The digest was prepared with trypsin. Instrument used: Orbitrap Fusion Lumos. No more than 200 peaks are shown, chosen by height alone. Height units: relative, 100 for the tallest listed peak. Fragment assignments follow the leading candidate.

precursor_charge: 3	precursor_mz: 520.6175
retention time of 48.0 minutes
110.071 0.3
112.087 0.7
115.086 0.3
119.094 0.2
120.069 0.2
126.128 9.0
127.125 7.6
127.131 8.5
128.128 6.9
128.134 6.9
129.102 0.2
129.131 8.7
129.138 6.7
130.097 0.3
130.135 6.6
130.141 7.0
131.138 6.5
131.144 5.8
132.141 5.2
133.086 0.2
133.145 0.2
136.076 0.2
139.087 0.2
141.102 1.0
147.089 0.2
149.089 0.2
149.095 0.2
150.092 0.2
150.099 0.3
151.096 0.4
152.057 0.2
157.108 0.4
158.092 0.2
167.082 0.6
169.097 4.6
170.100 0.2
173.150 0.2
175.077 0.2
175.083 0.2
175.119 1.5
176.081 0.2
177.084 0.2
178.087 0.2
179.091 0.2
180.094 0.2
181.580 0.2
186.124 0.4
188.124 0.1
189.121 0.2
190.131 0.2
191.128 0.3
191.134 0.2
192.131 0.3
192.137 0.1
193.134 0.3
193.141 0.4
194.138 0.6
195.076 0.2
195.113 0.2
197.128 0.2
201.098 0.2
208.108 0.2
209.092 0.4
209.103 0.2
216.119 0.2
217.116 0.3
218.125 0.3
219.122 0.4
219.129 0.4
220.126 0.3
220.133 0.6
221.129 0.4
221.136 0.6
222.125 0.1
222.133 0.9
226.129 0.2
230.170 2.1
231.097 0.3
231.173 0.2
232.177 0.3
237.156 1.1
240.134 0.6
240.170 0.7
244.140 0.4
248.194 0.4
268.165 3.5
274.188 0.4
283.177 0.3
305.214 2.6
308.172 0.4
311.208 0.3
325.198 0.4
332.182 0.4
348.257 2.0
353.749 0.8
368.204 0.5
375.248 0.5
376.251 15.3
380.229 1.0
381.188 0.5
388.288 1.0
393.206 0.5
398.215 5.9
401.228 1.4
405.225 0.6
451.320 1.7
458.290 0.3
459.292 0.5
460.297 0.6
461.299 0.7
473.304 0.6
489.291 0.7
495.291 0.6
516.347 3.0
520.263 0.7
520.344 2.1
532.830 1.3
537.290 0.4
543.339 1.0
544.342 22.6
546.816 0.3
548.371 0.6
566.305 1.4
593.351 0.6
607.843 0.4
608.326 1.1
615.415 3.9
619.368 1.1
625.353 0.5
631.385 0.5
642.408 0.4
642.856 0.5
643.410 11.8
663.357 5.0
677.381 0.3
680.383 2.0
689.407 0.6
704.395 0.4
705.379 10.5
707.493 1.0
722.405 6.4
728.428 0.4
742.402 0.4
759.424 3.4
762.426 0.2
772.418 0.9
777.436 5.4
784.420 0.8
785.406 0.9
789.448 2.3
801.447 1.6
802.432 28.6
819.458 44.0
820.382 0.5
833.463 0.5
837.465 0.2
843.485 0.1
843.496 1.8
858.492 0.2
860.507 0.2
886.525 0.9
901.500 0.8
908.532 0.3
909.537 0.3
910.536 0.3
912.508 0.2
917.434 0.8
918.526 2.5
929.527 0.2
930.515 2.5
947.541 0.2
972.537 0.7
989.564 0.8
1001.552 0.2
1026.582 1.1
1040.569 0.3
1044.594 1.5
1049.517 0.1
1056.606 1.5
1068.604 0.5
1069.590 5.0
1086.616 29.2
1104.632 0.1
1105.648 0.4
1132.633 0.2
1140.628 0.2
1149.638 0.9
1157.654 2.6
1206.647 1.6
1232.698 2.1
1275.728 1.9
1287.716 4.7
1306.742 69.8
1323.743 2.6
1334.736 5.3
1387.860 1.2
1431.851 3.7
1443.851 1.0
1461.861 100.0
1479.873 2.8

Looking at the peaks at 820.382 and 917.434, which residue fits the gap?
The interval measures 97.052 and matches proline (P), residue mass 97.053.

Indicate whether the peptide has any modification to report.
Yes, namely a TMTpro tag on the N-terminus and phosphorylation on S11.

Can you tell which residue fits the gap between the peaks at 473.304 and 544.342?
For a gap of 71.038, the match is alanine (A), with residue mass 71.037.

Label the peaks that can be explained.
175.119 is y1 +R | 820.382 is y7 | 917.434 is y8 +P | 376.251 is b1 +[+304.2071]-A | 473.304 is b2 +P | 544.342 is b3 +A | 643.410 is b4 +V | 532.830 is b8 2+ | 157.108 is y1-H2O | 158.092 is y1-NH3 | 244.140 is y2-H3PO4 | 398.215 is y4-H3PO4 | 625.353 is y6-H3PO4 | 722.405 is y7-H3PO4 | 819.458 is y8-H3PO4 | 918.526 is y9-H3PO4 | 989.564 is y10-H3PO4 | 495.291 is y10-H3PO4 2+ | 1086.616 is y11-H3PO4 | 348.257 is a1 | 516.347 is a3 | 615.415 is a4 | 268.165 is internal PAV | 325.198 is internal PAR | 112.087 is imm(R-NH3) | 305.214 is whole tag | 126.128 is reporter | 127.125 is reporter | 127.131 is reporter | 128.128 is reporter | 128.134 is reporter | 129.131 is reporter | 129.138 is reporter | 130.135 is reporter | 130.141 is reporter | 131.138 is reporter | 131.144 is reporter | 132.141 is reporter | 133.145 is reporter

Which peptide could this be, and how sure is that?
#1 [+304.2071]-APAVPPARPGS[+79.9663]R (99%)

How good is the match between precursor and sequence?
Error +0.1 ppm vs. calculated m/z 520.6175.